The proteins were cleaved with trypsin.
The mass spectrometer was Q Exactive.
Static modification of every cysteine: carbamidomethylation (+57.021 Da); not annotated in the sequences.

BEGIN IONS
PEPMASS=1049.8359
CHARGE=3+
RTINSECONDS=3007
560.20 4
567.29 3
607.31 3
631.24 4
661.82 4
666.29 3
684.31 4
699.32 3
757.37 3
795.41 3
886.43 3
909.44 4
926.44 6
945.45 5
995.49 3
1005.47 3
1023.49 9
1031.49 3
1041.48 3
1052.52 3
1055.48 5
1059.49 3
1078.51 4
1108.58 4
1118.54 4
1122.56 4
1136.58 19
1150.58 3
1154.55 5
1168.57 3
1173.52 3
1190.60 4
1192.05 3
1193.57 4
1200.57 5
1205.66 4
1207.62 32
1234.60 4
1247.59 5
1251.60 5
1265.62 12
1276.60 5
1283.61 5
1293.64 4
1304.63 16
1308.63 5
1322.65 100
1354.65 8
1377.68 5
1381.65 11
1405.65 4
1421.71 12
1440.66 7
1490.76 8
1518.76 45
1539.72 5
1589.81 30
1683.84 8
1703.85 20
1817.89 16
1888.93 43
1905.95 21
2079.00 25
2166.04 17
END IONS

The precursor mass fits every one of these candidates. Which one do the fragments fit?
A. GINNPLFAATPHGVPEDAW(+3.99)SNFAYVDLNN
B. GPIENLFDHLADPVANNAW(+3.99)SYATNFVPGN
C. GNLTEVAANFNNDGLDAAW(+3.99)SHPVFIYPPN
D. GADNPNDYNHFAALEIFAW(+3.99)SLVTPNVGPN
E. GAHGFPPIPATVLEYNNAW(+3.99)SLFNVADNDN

Candidate B. Matched b and y ion counts: 1 for A, 18 for B, 1 for C, 1 for D and 0 for E.

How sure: fairly high
Ions assigned:
mz,ion
1440.66,y26 2+
886.43,b8
1023.49,b9
1136.58,b10
1207.62,b11
1322.65,b12
661.82,b12 2+
1518.76,b14
1589.81,b15
795.41,b15 2+
1703.85,b16
1817.89,b17
909.44,b17 2+
1888.93,b18
2079.00,b19
2166.04,b20
1200.57,b22 2+
1381.65,b25 2+
607.31,b6-NH3
1005.47,b9-H2O
1190.60,b11-NH3
1304.63,b12-H2O
1031.49,b19-NH3 2+
1192.05,b22-NH3 2+
1108.58,a10
1490.76,a14
567.29,internal PVANNA